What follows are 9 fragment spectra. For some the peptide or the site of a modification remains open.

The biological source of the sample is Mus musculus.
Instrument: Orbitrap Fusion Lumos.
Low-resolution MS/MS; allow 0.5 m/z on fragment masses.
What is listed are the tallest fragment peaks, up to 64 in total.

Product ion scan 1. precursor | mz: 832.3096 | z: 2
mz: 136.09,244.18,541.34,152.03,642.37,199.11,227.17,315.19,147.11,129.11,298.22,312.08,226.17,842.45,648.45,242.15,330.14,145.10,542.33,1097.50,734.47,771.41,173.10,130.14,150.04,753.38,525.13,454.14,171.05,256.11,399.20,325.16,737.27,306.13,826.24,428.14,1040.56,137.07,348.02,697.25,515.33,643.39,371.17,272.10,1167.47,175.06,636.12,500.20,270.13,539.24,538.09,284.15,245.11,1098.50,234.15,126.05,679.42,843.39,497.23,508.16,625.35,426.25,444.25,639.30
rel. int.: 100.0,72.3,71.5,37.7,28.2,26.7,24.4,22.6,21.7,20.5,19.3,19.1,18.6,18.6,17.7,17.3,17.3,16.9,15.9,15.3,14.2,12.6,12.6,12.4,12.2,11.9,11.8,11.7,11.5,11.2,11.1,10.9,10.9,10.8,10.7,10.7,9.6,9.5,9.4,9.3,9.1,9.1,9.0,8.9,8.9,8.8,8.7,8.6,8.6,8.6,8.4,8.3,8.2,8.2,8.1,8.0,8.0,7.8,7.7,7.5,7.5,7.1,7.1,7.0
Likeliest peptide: TAS[+79.9663]EGS[+79.9663]EAETPEAPK
Match probability: 0.98
Precursor error: -1.0 ppm
Fragment ions: 147.11 -> y1 | 244.18 -> y2 | 315.19 -> y3 | 444.25 -> y4 | 541.34 -> y5 | 642.37 -> y6 | 771.41 -> y7 | 842.45 -> y8 | 173.10 -> b2 | 129.11 -> y1-H2O | 226.17 -> y2-H2O | 227.17 -> y2-NH3 | 298.22 -> y3-NH3 | 426.25 -> y4-H2O | 625.35 -> y6-NH3 | 753.38 -> y7-H2O | 1040.56 -> y10-H3PO4 | 1097.50 -> y11-H3PO4 | 242.15 -> b3-H3PO4 | 371.17 -> b4-H3PO4 | 428.14 -> b5-H3PO4 | 508.16 -> b5-H2O | 145.10 -> a2 | 312.08 -> a3 | 542.33 -> y5 isotope | 643.39 -> y6 isotope | 843.39 -> y8 isotope | 1098.50 -> y11-H3PO4 isotope

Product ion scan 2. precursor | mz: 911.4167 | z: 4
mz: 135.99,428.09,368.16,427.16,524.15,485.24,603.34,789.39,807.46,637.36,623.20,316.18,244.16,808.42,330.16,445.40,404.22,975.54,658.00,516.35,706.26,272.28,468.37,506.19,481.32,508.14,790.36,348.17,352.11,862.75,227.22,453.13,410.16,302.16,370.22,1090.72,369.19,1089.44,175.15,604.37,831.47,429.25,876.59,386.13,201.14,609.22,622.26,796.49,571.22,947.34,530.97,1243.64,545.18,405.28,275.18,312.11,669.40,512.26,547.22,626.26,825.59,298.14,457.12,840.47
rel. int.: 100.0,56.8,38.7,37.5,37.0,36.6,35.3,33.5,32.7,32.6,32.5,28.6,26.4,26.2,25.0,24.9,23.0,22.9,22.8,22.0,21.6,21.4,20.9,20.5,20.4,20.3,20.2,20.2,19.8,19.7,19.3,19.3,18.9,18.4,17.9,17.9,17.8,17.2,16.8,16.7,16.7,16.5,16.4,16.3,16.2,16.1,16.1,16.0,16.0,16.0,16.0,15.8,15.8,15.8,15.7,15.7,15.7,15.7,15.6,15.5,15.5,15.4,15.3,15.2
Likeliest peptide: no peptide assigned

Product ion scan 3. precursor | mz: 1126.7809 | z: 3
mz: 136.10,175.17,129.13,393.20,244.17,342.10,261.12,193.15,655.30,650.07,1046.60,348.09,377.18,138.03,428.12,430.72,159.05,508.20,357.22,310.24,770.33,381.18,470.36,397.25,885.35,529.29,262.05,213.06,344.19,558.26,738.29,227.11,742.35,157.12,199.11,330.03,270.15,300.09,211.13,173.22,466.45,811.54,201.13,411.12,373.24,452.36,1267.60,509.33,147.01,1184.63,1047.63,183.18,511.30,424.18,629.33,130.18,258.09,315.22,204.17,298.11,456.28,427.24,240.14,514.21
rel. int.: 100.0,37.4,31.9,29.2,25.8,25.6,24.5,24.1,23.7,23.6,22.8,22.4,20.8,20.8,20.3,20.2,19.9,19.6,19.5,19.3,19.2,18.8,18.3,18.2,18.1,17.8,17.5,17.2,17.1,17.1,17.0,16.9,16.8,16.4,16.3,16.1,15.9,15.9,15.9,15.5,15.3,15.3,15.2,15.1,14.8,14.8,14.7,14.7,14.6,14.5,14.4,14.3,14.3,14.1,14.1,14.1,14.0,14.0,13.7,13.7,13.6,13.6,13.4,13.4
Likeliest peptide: unidentified

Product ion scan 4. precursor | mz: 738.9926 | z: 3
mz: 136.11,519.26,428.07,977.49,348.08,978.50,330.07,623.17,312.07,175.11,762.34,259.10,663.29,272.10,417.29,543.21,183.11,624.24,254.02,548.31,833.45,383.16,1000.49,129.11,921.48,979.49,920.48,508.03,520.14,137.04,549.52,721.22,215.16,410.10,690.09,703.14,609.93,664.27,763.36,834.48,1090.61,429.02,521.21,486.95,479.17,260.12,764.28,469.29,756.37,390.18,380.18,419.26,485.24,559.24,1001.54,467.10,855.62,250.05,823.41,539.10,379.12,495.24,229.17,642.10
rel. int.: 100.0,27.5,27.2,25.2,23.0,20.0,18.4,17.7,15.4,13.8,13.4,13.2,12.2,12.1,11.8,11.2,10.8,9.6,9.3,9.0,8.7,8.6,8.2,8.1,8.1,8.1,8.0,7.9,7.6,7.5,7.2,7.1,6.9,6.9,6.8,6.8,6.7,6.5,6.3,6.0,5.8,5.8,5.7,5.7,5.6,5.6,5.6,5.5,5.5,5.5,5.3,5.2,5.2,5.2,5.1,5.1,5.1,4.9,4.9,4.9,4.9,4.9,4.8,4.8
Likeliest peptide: SS[+79.9663]DPLGDTASNLGSAVDELMR
Match probability: 0.50
Alternatives: S[+79.9663]SDPLGDTASNLGSAVDELMR - 0.30; SSDPLGDTAS[+79.9663]NLGSAVDELMR - 0.10; SSDPLGDT[+79.9663]ASNLGSAVDELMR - 0.05
The fragments leave the site open.
Fragment ions (first sequence): 175.11 -> y1 | 419.26 -> y3 | 548.31 -> y4 | 663.29 -> y5 | 762.34 -> y6 | 833.45 -> y7 | 417.29 -> y7++ | 920.48 -> y8 | 977.49 -> y9 | 1090.61 -> y10 | 467.10 -> b4 | 272.10 -> b3-H3PO4 | 664.27 -> y5 isotope | 763.36 -> y6 isotope | 978.50 -> y9 isotope

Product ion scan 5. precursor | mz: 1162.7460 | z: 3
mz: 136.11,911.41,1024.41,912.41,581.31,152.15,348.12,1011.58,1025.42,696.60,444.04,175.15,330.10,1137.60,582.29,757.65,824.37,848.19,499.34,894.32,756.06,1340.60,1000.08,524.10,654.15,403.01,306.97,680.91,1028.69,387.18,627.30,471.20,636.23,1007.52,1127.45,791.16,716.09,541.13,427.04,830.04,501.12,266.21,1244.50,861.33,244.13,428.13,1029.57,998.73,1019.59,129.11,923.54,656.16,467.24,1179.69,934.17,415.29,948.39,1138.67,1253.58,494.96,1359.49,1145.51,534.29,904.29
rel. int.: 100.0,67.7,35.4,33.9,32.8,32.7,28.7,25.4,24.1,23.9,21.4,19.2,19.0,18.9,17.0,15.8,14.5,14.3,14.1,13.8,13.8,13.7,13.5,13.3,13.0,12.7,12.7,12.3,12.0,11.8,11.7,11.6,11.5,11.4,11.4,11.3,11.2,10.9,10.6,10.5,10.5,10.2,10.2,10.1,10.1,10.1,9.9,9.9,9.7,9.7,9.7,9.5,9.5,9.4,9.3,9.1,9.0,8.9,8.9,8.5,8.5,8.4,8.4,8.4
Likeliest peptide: METHKEEDDEDS[+79.9663]S[+79.9663]TAS[+79.9663]DSDLLSQDNYER
Match probability: 0.20
Alternatives: METHKEEDDEDSS[+79.9663]T[+79.9663]AS[+79.9663]DSDLLSQDNYER - 0.10; METHKEEDDEDS[+79.9663]S[+79.9663]T[+79.9663]ASDSDLLSQDNYER - 0.10; METHKEEDDEDS[+79.9663]ST[+79.9663]AS[+79.9663]DSDLLSQDNYER - 0.10
The fragments leave the site open.
Fragment ions (first sequence): 175.15 -> y1 | 467.24 -> y3 | 581.31 -> y4 | 824.37 -> y6 | 911.41 -> y7 | 1024.41 -> y8 | 1137.60 -> y9 | 499.34 -> b4 | 627.30 -> b5 | 1244.50 -> b10 | 1359.49 -> b11 | 894.32 -> y7-NH3 | 471.20 -> a4 | 1007.52 -> y8-NH3 or b25+++ | 136.11 -> imm Y | 912.41 -> y7 isotope | 1138.67 -> y9 isotope

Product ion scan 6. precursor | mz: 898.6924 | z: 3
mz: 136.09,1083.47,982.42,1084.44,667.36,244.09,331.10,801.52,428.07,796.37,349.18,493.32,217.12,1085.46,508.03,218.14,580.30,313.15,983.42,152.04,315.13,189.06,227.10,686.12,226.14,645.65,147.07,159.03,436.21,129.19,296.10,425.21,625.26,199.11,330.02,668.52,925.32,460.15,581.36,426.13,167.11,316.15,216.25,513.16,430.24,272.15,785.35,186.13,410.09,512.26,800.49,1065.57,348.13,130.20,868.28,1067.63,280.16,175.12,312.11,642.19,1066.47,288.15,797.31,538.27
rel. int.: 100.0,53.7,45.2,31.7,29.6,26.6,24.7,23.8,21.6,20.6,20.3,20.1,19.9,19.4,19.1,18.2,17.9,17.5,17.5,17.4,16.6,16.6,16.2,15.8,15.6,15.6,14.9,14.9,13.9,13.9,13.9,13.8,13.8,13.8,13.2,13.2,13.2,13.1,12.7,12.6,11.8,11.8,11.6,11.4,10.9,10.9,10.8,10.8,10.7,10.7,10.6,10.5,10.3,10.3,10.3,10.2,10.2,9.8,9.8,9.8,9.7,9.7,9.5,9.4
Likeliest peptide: SENESLS[+79.9663]PEESENVTGEESSGSMAK
Match probability: 0.75
Alternatives: SENES[+79.9663]LSPEESENVTGEESSGSMAK - 0.15; SENESLSPEES[+79.9663]ENVTGEESSGSMAK - 0.05
The fragments leave the site open.
Fragment ions (first sequence): 147.07 -> y1 | 218.14 -> y2 | 349.18 -> y3 | 175.12 -> y3++ | 436.21 -> y4 | 493.32 -> y5 | 580.30 -> y6 | 667.36 -> y7 | 796.37 -> y8 | 925.32 -> y9 | 982.42 -> y10 | 1083.47 -> y11 | 217.12 -> b2 | 331.10 -> b3 | 460.15 -> b4 | 199.11 -> b2-H2O | 313.15 -> b3-H2O | 189.06 -> a2 | 668.52 -> y7 isotope | 797.31 -> y8 isotope | 983.42 -> y10 isotope | 1084.44 -> y11 isotope

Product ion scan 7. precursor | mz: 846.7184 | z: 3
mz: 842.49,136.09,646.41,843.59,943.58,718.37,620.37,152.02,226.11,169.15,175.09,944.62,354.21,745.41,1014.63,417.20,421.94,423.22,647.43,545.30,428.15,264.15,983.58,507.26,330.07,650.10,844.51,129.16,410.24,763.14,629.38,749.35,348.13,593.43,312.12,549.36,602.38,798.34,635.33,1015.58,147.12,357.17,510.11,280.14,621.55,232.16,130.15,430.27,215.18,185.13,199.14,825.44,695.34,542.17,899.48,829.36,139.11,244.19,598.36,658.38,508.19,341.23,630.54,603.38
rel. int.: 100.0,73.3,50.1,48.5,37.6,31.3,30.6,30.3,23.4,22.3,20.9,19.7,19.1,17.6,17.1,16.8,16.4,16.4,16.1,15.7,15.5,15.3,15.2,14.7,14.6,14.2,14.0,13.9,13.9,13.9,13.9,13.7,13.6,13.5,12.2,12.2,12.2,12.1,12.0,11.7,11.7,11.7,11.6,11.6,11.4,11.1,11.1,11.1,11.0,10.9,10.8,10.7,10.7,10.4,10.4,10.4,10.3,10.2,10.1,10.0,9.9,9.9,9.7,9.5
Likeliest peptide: LPS[+79.9663]PTAAPQQS[+79.9663]ASQATPVTQGQGR
Match probability: 0.45
Alternatives: LPS[+79.9663]PTAAPQQSAS[+79.9663]QATPVTQGQGR - 0.45
The fragments leave the site open.
Fragment ions (first sequence): 175.09 -> y1 | 232.16 -> y2 | 417.20 -> y4 | 545.30 -> y5 | 646.41 -> y6 | 745.41 -> y7 | 842.49 -> y8 | 421.94 -> y8++ | 943.58 -> y9 | 1014.63 -> y10 | 718.37 -> b7 | 763.14 -> b14++ | 215.18 -> y2-NH3 | 825.44 -> y8-NH3 | 983.58 -> y20-H3PO4++ | 549.36 -> b6-H3PO4 | 620.37 -> b7-H3PO4 | 629.38 -> y6-NH3 or b6-H2O | 749.35 -> b15-H3PO4++ or y15-H3PO4++ | 798.34 -> b15++ or y15++ | 621.55 -> b7-H3PO4 isotope | 647.43 -> y6 isotope | 843.59 -> y8 isotope | 944.62 -> y9 isotope | 1015.58 -> y10 isotope

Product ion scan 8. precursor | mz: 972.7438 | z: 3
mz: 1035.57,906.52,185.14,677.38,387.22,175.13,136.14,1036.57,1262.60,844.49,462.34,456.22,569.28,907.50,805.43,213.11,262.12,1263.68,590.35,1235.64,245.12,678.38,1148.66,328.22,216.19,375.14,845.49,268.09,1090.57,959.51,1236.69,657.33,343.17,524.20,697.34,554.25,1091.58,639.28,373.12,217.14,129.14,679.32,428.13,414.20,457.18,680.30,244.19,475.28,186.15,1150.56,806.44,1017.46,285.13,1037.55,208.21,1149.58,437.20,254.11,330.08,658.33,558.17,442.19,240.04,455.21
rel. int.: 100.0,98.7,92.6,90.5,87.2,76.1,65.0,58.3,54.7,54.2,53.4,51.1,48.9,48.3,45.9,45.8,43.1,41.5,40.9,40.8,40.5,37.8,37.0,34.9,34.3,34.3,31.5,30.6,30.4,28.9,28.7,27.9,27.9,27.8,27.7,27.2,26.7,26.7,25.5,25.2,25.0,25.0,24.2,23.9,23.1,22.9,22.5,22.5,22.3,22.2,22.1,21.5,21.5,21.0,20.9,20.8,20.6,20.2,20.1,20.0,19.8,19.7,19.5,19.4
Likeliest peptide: SQSSEGVSS[+79.9663]LSSS[+79.9663]PSNSLETQSQSLSR
Match probability: 0.15
Alternatives: SQS[+79.9663]SEGVSSLSSS[+79.9663]PSNSLETQSQSLSR - 0.10; SQSSEGVSSLS[+79.9663]SS[+79.9663]PSNSLETQSQSLSR - 0.10; SQSSEGVS[+79.9663]SLSSS[+79.9663]PSNSLETQSQSLSR - 0.05
The fragments leave the site open.
Fragment ions (first sequence): 175.13 -> y1 | 262.12 -> y2 | 375.14 -> y3 | 462.34 -> y4 | 590.35 -> y5 | 677.38 -> y6 | 805.43 -> y7 | 906.52 -> y8 | 1035.57 -> y9 | 1148.66 -> y10 | 1235.64 -> y11 | 216.19 -> b2 | 244.19 -> y2-H2O | 1017.46 -> y9-H2O | 1150.56 -> y22-H3PO4++ | 285.13 -> b3-H2O | 373.12 -> b4-NH3 | 558.17 -> b6-H2O | 657.33 -> b7-H2O | 1262.60 -> b24-H2O++ | 678.38 -> y6 isotope | 806.44 -> y7 isotope | 907.50 -> y8 isotope | 1036.57 -> y9 isotope | 1149.58 -> y10 isotope | 1236.69 -> y11 isotope

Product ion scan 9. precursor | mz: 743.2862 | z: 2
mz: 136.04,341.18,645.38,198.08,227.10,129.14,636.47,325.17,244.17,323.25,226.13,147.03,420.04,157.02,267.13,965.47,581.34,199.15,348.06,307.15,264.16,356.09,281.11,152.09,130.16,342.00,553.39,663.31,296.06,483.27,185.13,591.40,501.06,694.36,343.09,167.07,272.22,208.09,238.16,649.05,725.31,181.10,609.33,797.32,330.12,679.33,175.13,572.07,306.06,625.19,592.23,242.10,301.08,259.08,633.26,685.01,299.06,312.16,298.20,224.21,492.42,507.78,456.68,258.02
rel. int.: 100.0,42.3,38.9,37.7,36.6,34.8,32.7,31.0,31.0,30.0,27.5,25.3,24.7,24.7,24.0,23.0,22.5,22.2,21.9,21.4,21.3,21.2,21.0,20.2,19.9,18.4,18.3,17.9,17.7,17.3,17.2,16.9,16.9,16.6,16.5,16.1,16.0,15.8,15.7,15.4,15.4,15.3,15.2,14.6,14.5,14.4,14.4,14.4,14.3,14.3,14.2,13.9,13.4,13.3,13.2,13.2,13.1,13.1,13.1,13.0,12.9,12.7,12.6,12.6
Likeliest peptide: SPGT[+79.9663]PAGEGSGS[+79.9663]PPK
Match probability: 0.50
Alternatives: SPGT[+79.9663]PAGEGS[+79.9663]GSPPK - 0.20; S[+79.9663]PGTPAGEGSGS[+79.9663]PPK - 0.15; S[+79.9663]PGTPAGEGS[+79.9663]GSPPK - 0.10
The fragments leave the site open.
Fragment ions (first sequence): 147.03 -> y1 | 244.17 -> y2 | 341.18 -> y3 | 185.13 -> b2 | 242.10 -> b3 | 129.14 -> y1-H2O | 226.13 -> y2-H2O | 227.10 -> y2-NH3 | 323.25 -> y3-H2O | 797.32 -> y9-H3PO4 | 965.47 -> y11-H3PO4 | 167.07 -> b2-H2O | 224.21 -> b3-H2O | 325.17 -> b4-H3PO4 | 679.33 -> b8-H3PO4 | 157.02 -> a2 | 694.36 -> parent-H3PO4++